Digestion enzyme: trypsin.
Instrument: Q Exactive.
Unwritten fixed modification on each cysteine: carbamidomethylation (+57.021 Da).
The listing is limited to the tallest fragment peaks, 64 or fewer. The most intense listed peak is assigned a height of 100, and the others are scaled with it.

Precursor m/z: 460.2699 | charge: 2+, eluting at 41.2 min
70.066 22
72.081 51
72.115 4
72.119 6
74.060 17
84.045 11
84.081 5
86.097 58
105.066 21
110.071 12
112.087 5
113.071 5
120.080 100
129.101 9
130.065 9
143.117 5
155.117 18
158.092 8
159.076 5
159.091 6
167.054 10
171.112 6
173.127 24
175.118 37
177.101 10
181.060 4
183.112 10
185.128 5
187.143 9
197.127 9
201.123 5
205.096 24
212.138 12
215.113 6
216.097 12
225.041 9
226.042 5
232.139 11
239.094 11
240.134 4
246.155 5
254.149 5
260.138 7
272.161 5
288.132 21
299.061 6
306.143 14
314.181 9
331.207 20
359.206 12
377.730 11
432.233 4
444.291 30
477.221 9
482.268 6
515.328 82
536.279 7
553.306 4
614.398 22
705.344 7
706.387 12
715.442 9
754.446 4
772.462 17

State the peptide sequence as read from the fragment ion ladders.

Precursor: m/z 460.2699; charge: 2+; neutral mass: 918.525 Da.

y series (read from the C-terminus; start 19.018, water plus a proton):
y1 175.118: +156.100 = R
y2 232.139: +57.021 = G
y3 331.207: +99.068 = V
y4 444.291: +113.084 = L/I
y5 515.328: +71.037 = A
y6 614.398: +99.070 = V
y7 715.442: +101.044 = T
y8 772.462: +57.020 = G
Beyond the last y ion, up to the whole peptide (MH+): 147.07 = F

We read the b series from the N-terminus, starting from a proton (1.007):
b2 205.096: +204.089 = possibly F + G
b3 306.143: +101.047 = T

Matched to FGTVAIVGR, 918.529 Da calc. These steps cannot tell L from I.

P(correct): 0.99
Matched peaks:
* 72.081 = imm V
* 74.060 = imm T
* 86.097 = imm L/I
* 112.087 = imm R-NH3
* 120.080 = imm F
* 143.117 = internal VA-CO
* 158.092 = y(1)-NH3
* 159.076 = internal GT
* 171.112 = internal VA
* 173.127 = internal TV-CO
* 175.118 = y(1)
* 177.101 = a(2)
* 183.112 = internal TV-H2O
* 185.128 = internal AI
* 201.123 = internal TV
* 205.096 = b(2)
* 215.113 = y(2)-NH3
* 232.139 = y(2)
* 254.149 = internal TVA-H2O
* 272.161 = internal TVA
* 288.132 = b(3)-H2O
* 306.143 = b(3)
* 314.181 = y(3)-NH3
* 331.207 = y(3)
* 377.730 = y(8)-H2O²⁺
* 444.291 = y(4)
* 515.328 = y(5)
* 614.398 = y(6)
* 715.442 = y(7)
* 754.446 = y(8)-H2O
* 772.462 = y(8)